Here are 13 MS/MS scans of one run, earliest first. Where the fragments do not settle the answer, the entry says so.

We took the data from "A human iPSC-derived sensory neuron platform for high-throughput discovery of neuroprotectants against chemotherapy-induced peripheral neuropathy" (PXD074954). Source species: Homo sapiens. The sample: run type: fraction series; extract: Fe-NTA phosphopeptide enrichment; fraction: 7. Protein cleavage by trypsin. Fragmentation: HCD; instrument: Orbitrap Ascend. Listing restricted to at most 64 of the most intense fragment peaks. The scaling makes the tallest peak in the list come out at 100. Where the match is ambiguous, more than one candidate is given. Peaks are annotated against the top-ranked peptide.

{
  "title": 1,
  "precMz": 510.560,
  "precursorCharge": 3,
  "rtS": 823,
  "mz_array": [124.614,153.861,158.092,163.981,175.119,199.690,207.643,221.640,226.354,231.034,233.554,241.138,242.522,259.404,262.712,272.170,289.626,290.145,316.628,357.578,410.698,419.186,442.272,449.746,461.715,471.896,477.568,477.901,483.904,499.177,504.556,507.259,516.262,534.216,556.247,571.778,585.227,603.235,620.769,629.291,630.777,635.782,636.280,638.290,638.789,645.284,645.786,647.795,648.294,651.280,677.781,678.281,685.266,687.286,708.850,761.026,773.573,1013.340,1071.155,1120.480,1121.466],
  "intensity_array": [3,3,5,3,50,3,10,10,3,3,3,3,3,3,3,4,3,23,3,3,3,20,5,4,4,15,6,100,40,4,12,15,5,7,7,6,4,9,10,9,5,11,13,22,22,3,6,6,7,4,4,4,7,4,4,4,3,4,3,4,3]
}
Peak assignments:
477.901,parent-H3PO4+++
175.119,y1
290.145,y2
419.186,y3
507.259,b7-H3PO4++
504.556,parent-H2O+++
221.640,b1++
620.769,b8++
603.235,y5-H3PO4
629.291,b9-H3PO4++
534.216,y4
556.247,b7++
571.778,b8-H3PO4++
158.092,y1-NH3
442.272,b1
449.746,b6-H3PO4++
678.281,b9++
Sequence: (tmtpro)-HSGSRS(ph)DEDR
P(correct): 60%
Close rivals: (tmtpro)-HS(ph)GSRSDEDR, 25%; (tmtpro)-HSGS(ph)RSDEDR, 10%
These differ only in where the modification sits.

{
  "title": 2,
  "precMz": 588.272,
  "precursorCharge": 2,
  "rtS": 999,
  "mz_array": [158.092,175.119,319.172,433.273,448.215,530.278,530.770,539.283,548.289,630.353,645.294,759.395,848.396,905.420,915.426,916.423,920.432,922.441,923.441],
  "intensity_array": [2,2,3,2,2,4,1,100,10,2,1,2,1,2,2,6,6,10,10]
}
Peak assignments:
539.283,parent-H3PO4++
319.172,y3
759.395,b4-H3PO4
433.273,b1
175.119,y1
448.215,y4
158.092,y1-NH3
630.353,b3-H3PO4
645.294,y6-H3PO4
Sequence: (tmtpro)-QQS(ph)ESGR
P(correct): 99%
PTMs: a TMTpro tag on the N-terminus and phosphorylation on S3
Calculated monoisotopic mass: 1174.5304 Da
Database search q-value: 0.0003

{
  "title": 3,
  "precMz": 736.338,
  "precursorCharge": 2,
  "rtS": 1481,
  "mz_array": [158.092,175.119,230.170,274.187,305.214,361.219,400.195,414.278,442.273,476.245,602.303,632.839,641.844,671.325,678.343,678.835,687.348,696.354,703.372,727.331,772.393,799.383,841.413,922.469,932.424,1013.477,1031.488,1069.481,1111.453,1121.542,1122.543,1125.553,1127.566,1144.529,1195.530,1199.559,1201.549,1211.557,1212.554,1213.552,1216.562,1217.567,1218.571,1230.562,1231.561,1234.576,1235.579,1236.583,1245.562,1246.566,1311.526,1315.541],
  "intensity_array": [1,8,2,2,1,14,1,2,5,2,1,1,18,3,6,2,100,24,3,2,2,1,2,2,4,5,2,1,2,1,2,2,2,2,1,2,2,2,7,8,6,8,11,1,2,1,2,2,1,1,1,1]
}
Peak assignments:
687.348,parent-H3PO4++
361.219,y3
175.119,y1
442.273,b1
1013.477,b6-H3PO4
932.424,y8-H3PO4
703.372,y6
671.325,b3-H3PO4
476.245,y4
414.278,a1
772.393,y7-H3PO4
727.331,parent-H2O++
1111.453,b6
274.187,y2
305.214,tag ion
602.303,b2
158.092,y1-NH3
799.383,b4-H3PO4
400.195,b4-H3PO4++
Sequence: (tmtpro)-HC(cam)S(ph)QVDSVR
P(correct): 99%
PTMs: a TMTpro tag on the N-terminus, carbamidomethylation on C2 and phosphorylation on S3
Calculated monoisotopic mass: 1470.6611 Da
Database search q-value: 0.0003

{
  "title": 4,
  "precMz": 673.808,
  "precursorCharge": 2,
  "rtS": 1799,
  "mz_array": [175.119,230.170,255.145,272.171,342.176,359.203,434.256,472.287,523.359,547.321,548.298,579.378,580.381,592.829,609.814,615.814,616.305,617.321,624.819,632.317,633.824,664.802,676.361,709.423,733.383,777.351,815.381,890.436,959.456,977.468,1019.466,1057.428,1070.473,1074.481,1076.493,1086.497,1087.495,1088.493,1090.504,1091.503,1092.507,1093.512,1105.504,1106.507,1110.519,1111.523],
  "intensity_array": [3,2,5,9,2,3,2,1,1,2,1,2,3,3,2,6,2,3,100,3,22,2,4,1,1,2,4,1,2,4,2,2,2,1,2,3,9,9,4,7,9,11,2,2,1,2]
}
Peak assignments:
624.819,parent-H3PO4++
272.171,y2
255.145,y2-NH3
977.468,b6-H3PO4
815.381,y7-H3PO4
175.119,y1
632.317,y5
359.203,y3
617.321,b3-H3PO4
664.802,parent-H2O++
777.351,b4-H3PO4
434.256,b1
1057.428,b6-H2O
342.176,y3-NH3
890.436,b5-H3PO4
472.287,y4
548.298,b2
Sequence: (tmtpro)-ENS(ph)C(cam)LSPR
P(correct): 99%
PTMs: a TMTpro tag on the N-terminus, phosphorylation on S3 and carbamidomethylation on C4
Calculated monoisotopic mass: 1345.6022 Da
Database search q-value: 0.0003

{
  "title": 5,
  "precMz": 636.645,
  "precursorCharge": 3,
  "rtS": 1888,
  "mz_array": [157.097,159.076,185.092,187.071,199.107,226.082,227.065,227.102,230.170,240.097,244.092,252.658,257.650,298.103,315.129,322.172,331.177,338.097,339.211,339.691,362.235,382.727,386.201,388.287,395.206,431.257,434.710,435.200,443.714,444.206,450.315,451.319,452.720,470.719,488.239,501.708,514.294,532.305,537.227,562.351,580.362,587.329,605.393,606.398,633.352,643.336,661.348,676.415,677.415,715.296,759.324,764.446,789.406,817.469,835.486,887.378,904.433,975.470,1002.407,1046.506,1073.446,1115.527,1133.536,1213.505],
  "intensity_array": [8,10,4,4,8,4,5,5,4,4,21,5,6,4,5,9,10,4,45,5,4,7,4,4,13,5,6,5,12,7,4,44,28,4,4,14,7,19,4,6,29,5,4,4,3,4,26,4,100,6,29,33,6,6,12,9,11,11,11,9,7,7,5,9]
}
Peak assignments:
677.415,y3
339.211,y3++
451.319,y1
764.446,y4
759.324,b4
580.362,y2
661.348,b4-H3PO4
244.092,internal-QD
532.305,b3-H3PO4
835.486,y5
904.433,b6-H3PO4
975.470,b7-H3PO4
1002.407,b6
159.076,internal-AS
1213.505,b9-H2O
887.378,b5
1046.506,b8-H3PO4
157.097,internal-SP-CO
199.107,internal-PE-CO
1073.446,b7
382.727,y4++
789.406,b5-H3PO4
817.469,y5-H2O
562.351,y2-H2O
227.102,internal-PE
1133.536,b9-H3PO4
315.129,internal-QDA
431.257,b2-H3PO4
185.092,internal-SP
187.071,internal-DA
362.235,b1
Sequence: (tmtpro)-GS(ph)TEQDAASPEK(tmtpro)
P(correct): 85%
Close rivals: (tmtpro)-GST(ph)EQDAASPEK(tmtpro), 10%
These differ only in where the modification sits.
PTMs: a TMTpro tag on the N-terminus, phosphorylation on S2 and a TMTpro tag on K12
Calculated monoisotopic mass: 1906.9170 Da

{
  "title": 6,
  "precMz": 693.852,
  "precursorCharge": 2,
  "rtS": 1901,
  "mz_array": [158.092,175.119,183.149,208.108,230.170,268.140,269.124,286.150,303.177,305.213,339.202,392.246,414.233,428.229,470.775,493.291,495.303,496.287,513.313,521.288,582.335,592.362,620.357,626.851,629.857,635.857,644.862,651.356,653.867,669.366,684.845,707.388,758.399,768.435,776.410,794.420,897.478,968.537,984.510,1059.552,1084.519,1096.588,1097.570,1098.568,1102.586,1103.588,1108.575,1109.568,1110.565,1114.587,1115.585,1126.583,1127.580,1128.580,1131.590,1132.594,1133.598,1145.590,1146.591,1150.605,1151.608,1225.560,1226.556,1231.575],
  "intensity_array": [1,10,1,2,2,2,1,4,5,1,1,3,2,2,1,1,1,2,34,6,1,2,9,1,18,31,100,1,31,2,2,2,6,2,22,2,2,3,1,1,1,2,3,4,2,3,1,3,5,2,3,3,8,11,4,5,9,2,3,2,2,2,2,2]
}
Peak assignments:
644.862,parent-H3PO4++
513.313,y4
776.410,b5-H3PO4
175.119,y1
620.357,b3
521.288,b2
303.177,y2
286.150,y2-NH3
392.246,b1
496.287,y4-NH3
684.845,parent-H2O++
768.435,y7-H3PO4
707.388,b4
592.362,a3
897.478,y8-H3PO4
669.366,y6-H3PO4
158.092,y1-NH3
339.202,internal-PIQ
1084.519,b7
582.335,y5-H3PO4
493.291,a2
495.303,y4-H2O
305.213,tag ion
Sequence: (tmtpro)-SEVSS(ph)PIQR
P(correct): 99%
PTMs: a TMTpro tag on the N-terminus and phosphorylation on S5
Calculated monoisotopic mass: 1385.6877 Da
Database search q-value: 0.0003

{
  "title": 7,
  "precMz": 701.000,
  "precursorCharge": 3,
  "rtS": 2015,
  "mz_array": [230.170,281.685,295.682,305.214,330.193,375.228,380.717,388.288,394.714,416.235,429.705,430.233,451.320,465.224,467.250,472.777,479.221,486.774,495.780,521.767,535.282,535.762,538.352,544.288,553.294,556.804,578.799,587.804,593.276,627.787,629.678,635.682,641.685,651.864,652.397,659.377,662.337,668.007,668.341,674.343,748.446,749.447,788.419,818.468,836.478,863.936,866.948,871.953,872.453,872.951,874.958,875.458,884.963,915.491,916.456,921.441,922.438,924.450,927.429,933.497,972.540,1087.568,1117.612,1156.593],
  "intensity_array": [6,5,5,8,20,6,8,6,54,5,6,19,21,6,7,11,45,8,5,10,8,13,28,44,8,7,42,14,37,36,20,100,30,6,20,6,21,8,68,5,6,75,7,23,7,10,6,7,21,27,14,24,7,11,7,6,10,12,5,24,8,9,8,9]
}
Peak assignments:
749.447,y4
668.341,parent-H3PO4+++
394.714,b4-H3PO4++
479.221,b5++
544.288,b7-H3PO4++
593.276,b7++
627.787,b8-H3PO4++
538.352,y2
933.497,y6-H3PO4
818.468,y5-H3PO4
451.320,y1
652.397,y3
330.193,b3-H3PO4++
430.233,b5-H3PO4++
535.762,b6++
1087.568,b7-H3PO4
1117.612,y8-H3PO4
486.774,b6-H3PO4++
305.214,tag ion
972.540,b6-H3PO4
788.419,b4-H3PO4
467.250,y6-H3PO4++
375.228,y4++
659.377,b3-H3PO4
295.682,b2++
Sequence: (tmtpro)-RES(ph)EALDS(ph)PNSK(tmtpro)
P(correct): 99%
PTMs: a TMTpro tag on the N-terminus, phosphorylation on S3, phosphorylation on S8 and a TMTpro tag on K12
Calculated monoisotopic mass: 2099.9787 Da
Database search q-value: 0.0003

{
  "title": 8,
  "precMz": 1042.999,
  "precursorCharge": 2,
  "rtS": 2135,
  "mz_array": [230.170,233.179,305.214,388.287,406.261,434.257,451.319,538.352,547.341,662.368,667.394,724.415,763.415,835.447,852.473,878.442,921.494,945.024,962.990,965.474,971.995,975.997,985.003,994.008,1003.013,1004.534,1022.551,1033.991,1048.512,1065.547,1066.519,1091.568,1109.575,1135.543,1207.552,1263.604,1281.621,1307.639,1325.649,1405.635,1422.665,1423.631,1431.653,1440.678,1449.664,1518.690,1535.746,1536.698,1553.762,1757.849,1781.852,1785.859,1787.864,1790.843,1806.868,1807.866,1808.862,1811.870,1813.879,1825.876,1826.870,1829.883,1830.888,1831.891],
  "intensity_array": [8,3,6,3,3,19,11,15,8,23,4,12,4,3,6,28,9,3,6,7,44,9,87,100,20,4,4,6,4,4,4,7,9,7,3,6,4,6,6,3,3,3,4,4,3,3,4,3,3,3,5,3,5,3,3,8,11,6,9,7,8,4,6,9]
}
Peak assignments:
994.008,parent-H3PO4++
878.442,b5
662.368,b3
434.257,b1
538.352,y2
724.415,y4
451.319,y1
1109.575,y8-H3PO4
921.494,y6-H3PO4
547.341,b2
965.474,b6
1135.543,b8-H3PO4
305.214,tag ion
852.473,y5
1325.649,y10-H3PO4
1263.604,b9-H3PO4
1033.991,parent-H2O++
763.415,b4
1440.678,y11-H3PO4
1022.551,y7-H3PO4
667.394,y3
1066.519,b7
1048.512,b7-H2O
406.261,a1
1449.664,b11-H3PO4
1207.552,y8
1423.631,y10
835.447,y5-NH3
1536.698,b12-H3PO4
1553.762,y12-H3PO4
Sequence: (tmtpro)-EIDTDSTS(ph)QGESK(tmtpro)
P(correct): 99%
PTMs: a TMTpro tag on the N-terminus, phosphorylation on S8 and a TMTpro tag on K13
Calculated monoisotopic mass: 2083.9808 Da
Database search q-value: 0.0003

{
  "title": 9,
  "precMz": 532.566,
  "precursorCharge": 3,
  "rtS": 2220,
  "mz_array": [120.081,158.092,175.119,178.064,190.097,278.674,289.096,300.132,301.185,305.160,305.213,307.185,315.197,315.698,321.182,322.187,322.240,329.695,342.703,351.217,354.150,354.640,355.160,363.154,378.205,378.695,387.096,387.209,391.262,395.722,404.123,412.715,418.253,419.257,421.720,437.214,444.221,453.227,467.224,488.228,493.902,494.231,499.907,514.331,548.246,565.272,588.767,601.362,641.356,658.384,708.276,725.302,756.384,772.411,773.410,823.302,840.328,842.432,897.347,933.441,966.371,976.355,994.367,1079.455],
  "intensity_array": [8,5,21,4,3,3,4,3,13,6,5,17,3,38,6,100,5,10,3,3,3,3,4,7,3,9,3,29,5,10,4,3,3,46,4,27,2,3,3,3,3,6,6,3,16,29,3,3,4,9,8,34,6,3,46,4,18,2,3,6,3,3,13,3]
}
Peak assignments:
322.187,y2
419.257,b1
773.410,b5-H3PO4
725.302,y5
565.272,y4
437.214,y3
175.119,y1
840.328,y6
548.246,y4-NH3
658.384,b4-H3PO4
708.276,y5-NH3
120.081,imm(F)
363.154,y5++
499.907,parent-H3PO4+++
933.441,b6-H3PO4
305.160,y2-NH3
158.092,y1-NH3
305.213,tag ion
391.262,a1
404.123,internal-DC(cam)Q
289.096,internal-C(cam)Q
823.302,y6-NH3
966.371,y8-H3PO4
601.362,b3-H3PO4
354.150,y5-H2O++
514.331,b2-H2O
897.347,y7
1079.455,y9-H3PO4
354.640,y5-NH3++
Sequence: (tmtpro)-NLS(ph)GDC(cam)QDFR
P(correct): 99%
PTMs: a TMTpro tag on the N-terminus, phosphorylation on S3 and carbamidomethylation on C6
Calculated monoisotopic mass: 1594.6772 Da
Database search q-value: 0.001

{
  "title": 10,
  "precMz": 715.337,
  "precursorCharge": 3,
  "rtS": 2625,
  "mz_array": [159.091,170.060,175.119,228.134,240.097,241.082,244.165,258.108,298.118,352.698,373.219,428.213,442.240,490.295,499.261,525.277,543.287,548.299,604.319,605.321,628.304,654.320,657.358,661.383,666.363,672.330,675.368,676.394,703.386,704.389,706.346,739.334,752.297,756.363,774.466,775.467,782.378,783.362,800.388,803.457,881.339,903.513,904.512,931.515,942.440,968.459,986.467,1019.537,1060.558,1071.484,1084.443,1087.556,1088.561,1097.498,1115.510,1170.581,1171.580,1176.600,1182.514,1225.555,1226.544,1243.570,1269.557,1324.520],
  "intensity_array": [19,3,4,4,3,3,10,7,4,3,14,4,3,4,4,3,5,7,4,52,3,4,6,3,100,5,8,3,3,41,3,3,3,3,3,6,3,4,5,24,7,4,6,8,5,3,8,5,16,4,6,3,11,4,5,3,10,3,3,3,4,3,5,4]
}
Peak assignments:
605.321,b3
704.389,b4
803.457,b5
159.091,imm(W)
1060.558,b7
373.219,y3
986.467,y8-H3PO4
931.515,b6
258.108,internal-QE
881.339,y7-NH3
775.467,a5
1084.443,y8
1115.510,y9-H3PO4
543.287,y5-H3PO4
672.330,y6-H3PO4
800.388,y7-H3PO4
490.295,b2
175.119,y1
228.134,internal-VQ
1324.520,y10-NH3
442.240,y4-H3PO4
1243.570,y10-H3PO4
240.097,internal-QE-H2O
752.297,y6-H2O
676.394,a4
Sequence: (tmtpro)-GQDVVQEWQETS(ph)PTR
P(correct): 95%
PTMs: a TMTpro tag on the N-terminus and phosphorylation on S12
Calculated monoisotopic mass: 2142.9908 Da
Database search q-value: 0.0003

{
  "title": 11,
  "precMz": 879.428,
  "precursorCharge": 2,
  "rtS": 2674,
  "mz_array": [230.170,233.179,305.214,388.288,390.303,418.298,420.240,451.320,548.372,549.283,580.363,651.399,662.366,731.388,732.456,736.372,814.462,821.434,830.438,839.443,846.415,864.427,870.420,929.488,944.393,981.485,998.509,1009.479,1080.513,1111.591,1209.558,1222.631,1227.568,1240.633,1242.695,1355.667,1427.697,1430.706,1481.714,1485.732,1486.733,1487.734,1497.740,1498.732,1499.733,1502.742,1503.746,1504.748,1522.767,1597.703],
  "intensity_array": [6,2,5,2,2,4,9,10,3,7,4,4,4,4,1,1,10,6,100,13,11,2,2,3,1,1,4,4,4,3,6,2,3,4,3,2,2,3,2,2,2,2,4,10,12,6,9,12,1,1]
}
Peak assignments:
830.438,parent-H3PO4++
846.415,b5-H3PO4
814.462,y4
451.320,y1
420.240,b1
549.283,b2
305.214,tag ion
580.363,y2
651.399,y3
731.388,b4-H3PO4
1080.513,b7-H3PO4
1240.633,y8-H3PO4
662.366,b3
1009.479,b6-H3PO4
998.509,y6-H3PO4
1111.591,y7-H3PO4
929.488,y5
870.420,parent-H2O++
944.393,b5
Sequence: (tmtpro)-DELS(ph)DYAEK(tmtpro)
P(correct): 99%
PTMs: a TMTpro tag on the N-terminus, phosphorylation on S4 and a TMTpro tag on K9
Calculated monoisotopic mass: 1756.8418 Da
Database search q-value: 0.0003

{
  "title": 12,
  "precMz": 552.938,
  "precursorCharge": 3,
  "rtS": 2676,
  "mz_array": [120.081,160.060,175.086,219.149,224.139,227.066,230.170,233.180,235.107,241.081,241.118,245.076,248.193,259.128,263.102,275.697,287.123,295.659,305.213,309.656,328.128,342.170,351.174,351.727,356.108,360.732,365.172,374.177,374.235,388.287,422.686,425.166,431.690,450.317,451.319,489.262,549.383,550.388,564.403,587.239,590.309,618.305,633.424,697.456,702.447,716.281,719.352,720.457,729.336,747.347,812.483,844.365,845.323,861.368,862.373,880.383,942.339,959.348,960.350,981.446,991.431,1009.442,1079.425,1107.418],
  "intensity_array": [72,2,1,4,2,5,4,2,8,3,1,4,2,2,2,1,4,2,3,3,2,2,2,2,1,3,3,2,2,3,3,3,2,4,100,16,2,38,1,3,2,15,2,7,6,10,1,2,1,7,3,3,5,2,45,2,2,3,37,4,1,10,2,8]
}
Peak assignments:
451.319,y1
120.081,imm(F)
862.373,b5-H3PO4
550.388,y2
960.350,b5
489.262,b2-H3PO4
618.305,b3-H3PO4
1009.442,b6-H3PO4
716.281,b3
1107.418,b6
235.107,internal-DF-CO
747.347,b4-H3PO4
697.456,y3
845.323,b4
227.066,internal-DE-H2O
245.076,internal-DE
305.213,tag ion
587.239,b2
812.483,y4
942.339,b5-H2O
1079.425,a6
263.102,internal-DF
275.697,y2++
Sequence: (tmtpro)-S(ph)DEEDFVK(tmtpro)
P(correct): 99%
PTMs: a TMTpro tag on the N-terminus, phosphorylation on S1 and a TMTpro tag on K8
Calculated monoisotopic mass: 1655.7941 Da
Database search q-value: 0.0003

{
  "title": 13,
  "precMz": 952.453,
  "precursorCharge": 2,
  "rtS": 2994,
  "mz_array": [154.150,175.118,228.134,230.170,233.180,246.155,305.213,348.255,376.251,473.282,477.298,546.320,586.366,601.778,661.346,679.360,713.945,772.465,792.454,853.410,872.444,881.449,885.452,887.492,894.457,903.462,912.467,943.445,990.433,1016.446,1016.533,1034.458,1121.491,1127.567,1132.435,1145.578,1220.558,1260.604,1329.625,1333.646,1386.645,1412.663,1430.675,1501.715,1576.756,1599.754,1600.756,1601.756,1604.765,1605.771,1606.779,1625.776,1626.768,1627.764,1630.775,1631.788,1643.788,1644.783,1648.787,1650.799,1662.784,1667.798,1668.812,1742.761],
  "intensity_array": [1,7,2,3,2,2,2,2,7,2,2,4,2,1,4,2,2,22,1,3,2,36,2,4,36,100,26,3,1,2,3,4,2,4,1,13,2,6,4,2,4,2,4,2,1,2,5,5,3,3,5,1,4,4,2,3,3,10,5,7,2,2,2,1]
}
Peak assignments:
903.462,parent-H3PO4++
772.465,y7
1145.578,y10
175.118,y1
376.251,b1
1260.604,y11
1127.567,y10-H2O
1329.625,y12-H3PO4
1034.458,b7-H3PO4
1430.675,y13-H3PO4
887.492,y8
661.346,b4-H3PO4
546.320,b3-H3PO4
943.445,parent-H2O++
1016.533,y9
305.213,tag ion
473.282,y4
477.298,b2
246.155,y2
348.255,a1
1121.491,b8-H3PO4
1333.646,b10-H3PO4
1220.558,b9-H3PO4
586.366,y5
228.134,internal-LN
1132.435,b7
Sequence: (tmtpro)-ATS(ph)DEEDSVLNIAR
P(correct): 99%
PTMs: a TMTpro tag on the N-terminus and phosphorylation on S3
Calculated monoisotopic mass: 1902.8897 Da
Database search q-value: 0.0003